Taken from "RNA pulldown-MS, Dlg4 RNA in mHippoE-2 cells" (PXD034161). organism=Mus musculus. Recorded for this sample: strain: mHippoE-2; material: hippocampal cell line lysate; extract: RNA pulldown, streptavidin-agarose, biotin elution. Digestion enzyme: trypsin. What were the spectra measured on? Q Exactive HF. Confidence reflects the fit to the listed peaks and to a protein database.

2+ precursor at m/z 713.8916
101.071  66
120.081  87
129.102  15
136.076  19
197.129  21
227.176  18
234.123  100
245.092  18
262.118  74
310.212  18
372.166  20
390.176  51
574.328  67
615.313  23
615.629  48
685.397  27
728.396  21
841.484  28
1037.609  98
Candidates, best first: {"NFQPVIIFSFSK": "highly likely, 90%"}
Mods: none
Chemical formula: C70H103N15O17
Theoretical neutral mass: 1425.7656 Da
Bond coverage: 5 of 11
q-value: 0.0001
Neutral mass: 1425.769 Da
Order taken from the database: N1-F2, P4-V5, F8-K12
What each peak is: 101.071 Q immonium, 120.081 F immonium, 129.102 y1-H2O+, 197.129 int. PV, 227.176 int. II, 234.123 a2+, 245.092 b2-NH3+, 262.118 b2+, 310.212 int. PVI, 372.166 b3-H2O+, 390.176 b3+, 574.328 y10-H2O++, 615.313 y5+, 728.396 y6+, 841.484 y7+, 1037.609 y9+